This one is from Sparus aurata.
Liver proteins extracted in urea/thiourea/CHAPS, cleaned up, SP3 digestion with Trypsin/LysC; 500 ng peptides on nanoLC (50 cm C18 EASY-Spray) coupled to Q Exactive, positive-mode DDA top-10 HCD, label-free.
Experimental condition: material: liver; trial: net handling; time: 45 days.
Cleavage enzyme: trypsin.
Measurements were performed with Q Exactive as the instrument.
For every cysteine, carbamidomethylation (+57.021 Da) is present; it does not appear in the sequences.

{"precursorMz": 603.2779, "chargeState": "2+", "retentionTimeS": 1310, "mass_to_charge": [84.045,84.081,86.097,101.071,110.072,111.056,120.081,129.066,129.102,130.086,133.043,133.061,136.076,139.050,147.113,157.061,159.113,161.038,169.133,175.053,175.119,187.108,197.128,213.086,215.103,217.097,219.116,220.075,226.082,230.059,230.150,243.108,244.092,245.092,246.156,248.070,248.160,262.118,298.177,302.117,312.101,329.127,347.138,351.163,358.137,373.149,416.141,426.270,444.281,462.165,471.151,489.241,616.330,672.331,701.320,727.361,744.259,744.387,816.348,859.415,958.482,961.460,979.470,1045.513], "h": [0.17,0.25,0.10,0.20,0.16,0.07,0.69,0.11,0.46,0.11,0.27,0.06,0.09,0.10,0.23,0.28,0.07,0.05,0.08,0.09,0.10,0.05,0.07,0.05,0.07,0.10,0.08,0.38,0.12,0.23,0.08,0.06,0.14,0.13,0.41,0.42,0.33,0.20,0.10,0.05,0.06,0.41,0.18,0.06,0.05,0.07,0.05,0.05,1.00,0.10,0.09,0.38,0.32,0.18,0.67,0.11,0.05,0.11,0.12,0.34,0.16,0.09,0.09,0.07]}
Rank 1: CSVDQGDPVTK
Match probability: 99%
Molecular formula: C48H80N14O20S
Monoisotopic mass: 1204.5394 Da
Precursor mass error: +1.5 ppm
Intensity explained: 58%
Cleavages seen: 8 of 10
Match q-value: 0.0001
Protein: HHIP like 1 (HHIPL1, A0A671XGL2)
Protein positions: 413-423
Protein's organism: Sparus aurata
Measured neutral mass: 1204.541 Da
Residues whose order the peaks leave open: G6-D7, P8-V9
Peak annotations: 84.045 (Imm-Q-NH3) | 84.081 (Imm-K-NH3) | 101.071 (Imm-Q) | 129.102 (y1-H2O) | 130.086 (y1-NH3) | 133.043 (a1) | 147.113 (y1) | 159.113 (internal SV-CO) | 169.133 (internal PV-CO) | 187.108 (internal SV) | 197.128 (internal PV) | 213.086 (internal DP) | 215.103 (internal VD) | 220.075 (a2) | 230.059 (b2-H2O) | 230.150 (y2-H2O) | 244.092 (internal DQ) | 248.070 (b2) | 248.160 (y2) | 298.177 (internal PVT) | 329.127 (b3-H2O) | 347.138 (b3) | 416.141 (internal DQGD) | 426.270 (y4-H2O) | 444.281 (y4) | 462.165 (b4) | 616.330 (y6) | 727.361 (y7-NH3) | 744.259 (b7-H2O) | 744.387 (y7) | 859.415 (y8) | 958.482 (y9) | 1045.513 (y10)